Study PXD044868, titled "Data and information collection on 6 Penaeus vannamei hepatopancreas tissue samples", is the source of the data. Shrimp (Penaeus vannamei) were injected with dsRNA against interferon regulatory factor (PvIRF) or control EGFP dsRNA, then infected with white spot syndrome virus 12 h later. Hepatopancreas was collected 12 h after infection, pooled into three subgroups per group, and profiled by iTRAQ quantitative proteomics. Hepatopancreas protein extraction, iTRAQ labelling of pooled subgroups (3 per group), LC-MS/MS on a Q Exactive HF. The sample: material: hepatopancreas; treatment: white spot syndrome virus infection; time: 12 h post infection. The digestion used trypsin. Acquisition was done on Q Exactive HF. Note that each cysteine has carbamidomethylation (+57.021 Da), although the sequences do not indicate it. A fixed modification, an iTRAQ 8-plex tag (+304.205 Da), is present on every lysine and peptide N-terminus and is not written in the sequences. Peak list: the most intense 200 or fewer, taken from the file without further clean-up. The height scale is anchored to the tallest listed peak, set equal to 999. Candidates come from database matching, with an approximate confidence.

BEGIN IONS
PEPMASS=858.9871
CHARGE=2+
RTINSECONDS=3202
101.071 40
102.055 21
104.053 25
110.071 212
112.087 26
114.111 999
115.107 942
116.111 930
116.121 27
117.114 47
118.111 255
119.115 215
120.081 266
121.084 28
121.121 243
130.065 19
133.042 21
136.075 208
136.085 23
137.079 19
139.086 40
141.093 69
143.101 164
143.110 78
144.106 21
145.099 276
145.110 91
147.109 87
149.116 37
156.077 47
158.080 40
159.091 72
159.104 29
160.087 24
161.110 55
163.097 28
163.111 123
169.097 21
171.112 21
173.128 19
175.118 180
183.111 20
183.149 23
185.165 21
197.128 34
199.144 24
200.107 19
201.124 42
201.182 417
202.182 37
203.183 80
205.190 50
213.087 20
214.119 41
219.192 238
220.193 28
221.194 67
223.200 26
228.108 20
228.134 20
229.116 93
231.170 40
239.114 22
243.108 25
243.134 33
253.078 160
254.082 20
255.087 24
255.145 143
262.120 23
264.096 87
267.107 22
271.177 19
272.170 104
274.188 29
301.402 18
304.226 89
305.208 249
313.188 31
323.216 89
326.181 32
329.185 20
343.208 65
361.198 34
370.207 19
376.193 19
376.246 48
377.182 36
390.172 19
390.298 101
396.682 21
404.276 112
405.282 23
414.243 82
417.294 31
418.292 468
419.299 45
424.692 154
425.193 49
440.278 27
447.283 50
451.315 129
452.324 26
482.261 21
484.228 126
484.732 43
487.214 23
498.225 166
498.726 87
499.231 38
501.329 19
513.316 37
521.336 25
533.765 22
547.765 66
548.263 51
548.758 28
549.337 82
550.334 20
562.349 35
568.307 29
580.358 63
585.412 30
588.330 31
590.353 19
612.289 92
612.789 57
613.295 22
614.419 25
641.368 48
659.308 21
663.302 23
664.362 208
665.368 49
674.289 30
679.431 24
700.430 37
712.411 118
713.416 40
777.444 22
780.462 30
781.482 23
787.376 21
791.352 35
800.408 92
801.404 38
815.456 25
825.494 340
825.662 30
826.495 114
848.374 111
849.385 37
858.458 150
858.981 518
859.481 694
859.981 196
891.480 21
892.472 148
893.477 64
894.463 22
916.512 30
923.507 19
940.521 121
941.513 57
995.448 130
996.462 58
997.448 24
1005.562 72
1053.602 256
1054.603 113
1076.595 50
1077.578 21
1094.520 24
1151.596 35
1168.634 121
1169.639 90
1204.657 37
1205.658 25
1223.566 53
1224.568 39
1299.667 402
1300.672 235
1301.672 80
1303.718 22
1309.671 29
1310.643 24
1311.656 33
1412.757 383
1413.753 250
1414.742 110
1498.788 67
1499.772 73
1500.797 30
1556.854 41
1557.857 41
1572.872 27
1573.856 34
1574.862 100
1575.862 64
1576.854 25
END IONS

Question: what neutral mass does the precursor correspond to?
Subtract 1.00728 from the m/z and multiply the result by 2: 1715.960 Da.

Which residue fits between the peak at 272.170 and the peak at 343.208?
For a gap of 71.038, the match is alanine (A), with residue mass 71.037.

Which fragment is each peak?
ion	m/z
y1	175.118
y2	272.170
y3	343.208
y4	414.243
y5	513.316
y6	641.368
y7	712.411
y8	825.494
y9	940.521
y10	1053.602
y11	1168.634
y12	1299.667
b1	418.292
b2	549.337
b3	664.362
b4	777.444
b5	892.472
b6	1005.562
b7	1076.595
b8	1204.657
b9	1303.718
y2-NH3	255.145
y3-NH3	326.181
y9-NH3	923.507
y11-NH3	1151.596
a1	390.298
a2	521.336
prec²⁺	858.981
internal IAQ	313.188
internal AQVA	370.207
imm Q	101.071
imm M	104.053
imm R-NH3	112.087
reporter	114.111
reporter	115.107
reporter	116.111
reporter	116.121
reporter	117.114
reporter	118.111
reporter	119.115
reporter	121.121
b1+i	419.299
b3+i	665.368
y7+i	713.416
y8+i	826.495
prec²⁺+i	859.481
prec²⁺+2i	859.981
b5+i	893.477
y10+i	1054.603
y11+i	1169.639
b8+i	1205.658
y12+i	1300.672
y12+2i	1301.672

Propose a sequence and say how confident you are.
IMDLDIAQVAAPR, probability 0.99

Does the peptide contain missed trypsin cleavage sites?
Zero missed sites.

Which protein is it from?
N(6)-adenosine-methyltransferase non-catalytic subunit METTL14 (C7M84_024464, A0A3R7QL70), residues 227 to 239.